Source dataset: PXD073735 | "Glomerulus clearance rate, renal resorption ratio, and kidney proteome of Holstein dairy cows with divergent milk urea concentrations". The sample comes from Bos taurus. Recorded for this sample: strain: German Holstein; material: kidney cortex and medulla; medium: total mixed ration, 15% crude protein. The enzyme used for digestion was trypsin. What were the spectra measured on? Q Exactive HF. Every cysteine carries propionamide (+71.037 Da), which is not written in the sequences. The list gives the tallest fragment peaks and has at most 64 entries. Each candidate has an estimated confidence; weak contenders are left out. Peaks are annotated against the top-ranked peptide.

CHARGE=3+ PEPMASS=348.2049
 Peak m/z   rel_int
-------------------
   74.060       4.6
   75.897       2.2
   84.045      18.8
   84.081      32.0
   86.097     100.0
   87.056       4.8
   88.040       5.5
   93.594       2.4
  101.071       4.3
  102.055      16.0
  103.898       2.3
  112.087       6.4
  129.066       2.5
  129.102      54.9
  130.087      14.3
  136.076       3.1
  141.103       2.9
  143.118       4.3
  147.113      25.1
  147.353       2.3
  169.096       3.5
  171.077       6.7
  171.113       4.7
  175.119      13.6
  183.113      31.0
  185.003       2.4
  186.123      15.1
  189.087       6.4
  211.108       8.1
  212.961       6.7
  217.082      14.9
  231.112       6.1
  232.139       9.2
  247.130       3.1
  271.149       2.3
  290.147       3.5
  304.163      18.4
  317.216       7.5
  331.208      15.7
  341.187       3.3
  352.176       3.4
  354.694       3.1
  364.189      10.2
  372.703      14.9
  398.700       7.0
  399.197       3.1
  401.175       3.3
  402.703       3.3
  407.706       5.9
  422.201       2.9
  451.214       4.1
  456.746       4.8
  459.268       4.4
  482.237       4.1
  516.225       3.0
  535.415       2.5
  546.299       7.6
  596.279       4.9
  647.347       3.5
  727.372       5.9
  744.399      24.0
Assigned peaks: imm. L/I = 86.10, imm. K-NH3 = 84.08, y7 = 744.40, imm. Q-NH3 = 84.05, y3 = 331.21, y7++ = 372.70, y1 = 175.12, y7-NH3++ = 364.19, y2 = 232.14, y5 = 546.30, imm. R-NH3 = 112.09, y7-NH3 = 727.37, y9-NH3++ = 456.75, b2 = 171.11, imm. T = 74.06, y4 = 459.27, imm. Q = 101.07, a2 = 143.12, y6 = 647.35, b3-H2O++ = 141.10
Possible peptides:
- LGKPTSQVGR | 99%
Molecular formula: C44H79N15O14; Precursor error: -0.2 ppm; Intensity explained: 47%; Backbone bonds with an ion: 8 of 9